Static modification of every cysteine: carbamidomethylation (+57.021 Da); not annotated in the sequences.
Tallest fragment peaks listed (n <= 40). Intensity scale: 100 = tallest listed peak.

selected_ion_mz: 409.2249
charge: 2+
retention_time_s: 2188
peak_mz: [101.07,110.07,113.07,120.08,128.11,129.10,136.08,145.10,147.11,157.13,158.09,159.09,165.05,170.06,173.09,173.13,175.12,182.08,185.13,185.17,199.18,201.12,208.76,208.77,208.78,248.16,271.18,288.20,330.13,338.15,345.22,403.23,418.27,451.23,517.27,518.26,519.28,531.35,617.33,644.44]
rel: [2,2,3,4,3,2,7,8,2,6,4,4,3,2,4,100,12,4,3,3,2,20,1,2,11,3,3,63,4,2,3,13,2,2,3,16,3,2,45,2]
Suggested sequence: SLVDDLR - 99%
Modified residues: none
Theoretical neutral mass: 816.4341 Da
Error: +1.4 ppm
Explained intensity: 73%
Bond coverage: 5 of 6
Measured neutral mass: 816.435 Da
Interpreted peaks: y1 175.12, y2 288.20, y3 403.23, y4 518.26, y5 617.33, b2 201.12, y1-NH3 158.09, y2-NH3 271.18, a2 173.13, internal-VDD 330.13

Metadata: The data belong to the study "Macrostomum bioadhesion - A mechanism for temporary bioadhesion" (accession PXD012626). The specimen is from Macrostomum lignano. Digestion: trypsin. Instrument and fragmentation method: Q Exactive, HCD.